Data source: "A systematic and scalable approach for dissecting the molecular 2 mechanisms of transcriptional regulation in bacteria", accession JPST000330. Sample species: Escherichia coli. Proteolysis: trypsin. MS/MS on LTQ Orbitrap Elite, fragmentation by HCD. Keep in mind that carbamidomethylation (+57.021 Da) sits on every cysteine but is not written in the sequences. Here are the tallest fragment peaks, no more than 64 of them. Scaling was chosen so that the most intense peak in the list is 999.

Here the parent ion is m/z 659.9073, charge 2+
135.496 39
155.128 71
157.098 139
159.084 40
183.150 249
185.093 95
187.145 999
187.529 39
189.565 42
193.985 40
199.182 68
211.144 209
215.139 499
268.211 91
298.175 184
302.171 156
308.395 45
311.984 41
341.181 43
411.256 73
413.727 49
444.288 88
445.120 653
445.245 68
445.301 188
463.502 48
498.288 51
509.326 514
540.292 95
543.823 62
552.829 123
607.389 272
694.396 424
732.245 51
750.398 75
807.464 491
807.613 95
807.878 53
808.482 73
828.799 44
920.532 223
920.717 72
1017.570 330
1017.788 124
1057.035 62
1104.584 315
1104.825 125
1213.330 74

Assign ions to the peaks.
* 155.128 = y1
* 268.211 = y2
* 607.389 = y5
* 509.326 = y9^2
* 215.139 = b2
* 302.171 = b3
* 187.145 = a2
* 157.098 = int SP-CO
* 183.150 = int PL-CO
* 185.093 = int SP
* 211.144 = int PL
* 298.175 = int ISP
* 411.256 = int ISPL

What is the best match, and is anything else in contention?
  TISPLISPELLK[+8.0142] | 99%

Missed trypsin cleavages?
No, none.

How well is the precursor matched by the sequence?
Theoretical m/z 659.9072; mass error +0.1 ppm.

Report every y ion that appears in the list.
y1, y2, y5 and y9.